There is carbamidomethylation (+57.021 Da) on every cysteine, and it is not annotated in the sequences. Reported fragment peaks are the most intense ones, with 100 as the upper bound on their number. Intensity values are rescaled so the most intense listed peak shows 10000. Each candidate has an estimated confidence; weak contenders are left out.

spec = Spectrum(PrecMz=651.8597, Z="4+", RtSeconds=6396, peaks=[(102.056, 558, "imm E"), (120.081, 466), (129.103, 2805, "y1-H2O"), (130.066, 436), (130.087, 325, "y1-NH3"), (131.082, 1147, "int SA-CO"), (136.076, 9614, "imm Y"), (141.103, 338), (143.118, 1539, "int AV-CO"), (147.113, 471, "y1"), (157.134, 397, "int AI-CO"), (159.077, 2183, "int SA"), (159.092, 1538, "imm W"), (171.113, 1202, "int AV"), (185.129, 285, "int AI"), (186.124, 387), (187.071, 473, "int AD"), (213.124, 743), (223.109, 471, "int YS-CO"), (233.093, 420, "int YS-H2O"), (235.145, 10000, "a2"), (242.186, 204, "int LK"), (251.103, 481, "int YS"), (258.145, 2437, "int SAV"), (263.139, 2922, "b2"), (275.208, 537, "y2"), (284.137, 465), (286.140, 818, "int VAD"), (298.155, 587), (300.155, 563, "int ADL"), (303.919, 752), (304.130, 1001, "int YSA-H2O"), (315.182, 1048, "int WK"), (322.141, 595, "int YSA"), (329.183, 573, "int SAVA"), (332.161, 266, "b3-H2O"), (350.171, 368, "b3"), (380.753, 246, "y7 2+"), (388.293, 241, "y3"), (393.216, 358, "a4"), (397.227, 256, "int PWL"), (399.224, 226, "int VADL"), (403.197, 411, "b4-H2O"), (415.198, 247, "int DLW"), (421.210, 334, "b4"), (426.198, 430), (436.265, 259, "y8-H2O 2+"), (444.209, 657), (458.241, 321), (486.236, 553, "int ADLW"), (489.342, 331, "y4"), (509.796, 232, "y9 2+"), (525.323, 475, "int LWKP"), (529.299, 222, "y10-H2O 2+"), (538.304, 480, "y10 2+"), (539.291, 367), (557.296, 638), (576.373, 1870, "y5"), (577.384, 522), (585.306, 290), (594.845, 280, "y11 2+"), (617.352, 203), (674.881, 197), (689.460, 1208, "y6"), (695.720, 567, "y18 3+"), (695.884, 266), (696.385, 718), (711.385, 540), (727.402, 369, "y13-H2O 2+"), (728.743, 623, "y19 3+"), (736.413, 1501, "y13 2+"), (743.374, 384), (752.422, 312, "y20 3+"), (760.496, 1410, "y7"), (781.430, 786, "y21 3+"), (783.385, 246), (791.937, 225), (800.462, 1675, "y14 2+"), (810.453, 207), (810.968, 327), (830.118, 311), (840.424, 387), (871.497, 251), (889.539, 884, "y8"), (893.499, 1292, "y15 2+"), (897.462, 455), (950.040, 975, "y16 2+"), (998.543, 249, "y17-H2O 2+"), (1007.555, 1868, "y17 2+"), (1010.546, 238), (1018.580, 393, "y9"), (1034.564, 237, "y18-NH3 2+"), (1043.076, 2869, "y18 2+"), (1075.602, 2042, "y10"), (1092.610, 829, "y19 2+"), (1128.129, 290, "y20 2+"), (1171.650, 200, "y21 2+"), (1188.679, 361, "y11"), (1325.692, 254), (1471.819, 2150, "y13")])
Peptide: VYSAVADLWKPWLGEEAISTLKK (99%)
Modifications: none; Theoretical neutral mass: 2603.3999 Da; Precursor error: +3.7 ppm; Protein: Cyclic GMP-AMP phosphodiesterase SMPDL3A (Smpdl3a, P70158); Neutral mass: 2603.410 Da; Residues whose order the peaks leave open: V1-Y2, P11-W12

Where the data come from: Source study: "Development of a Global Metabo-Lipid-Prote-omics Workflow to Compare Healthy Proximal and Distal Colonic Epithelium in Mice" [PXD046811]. The sample was taken from Mus musculus. The sample: genotype: wild type; health: healthy. Digestion: trypsin. Mass spectrometer: Q Exactive HF-X. Fragmentation method: HCD.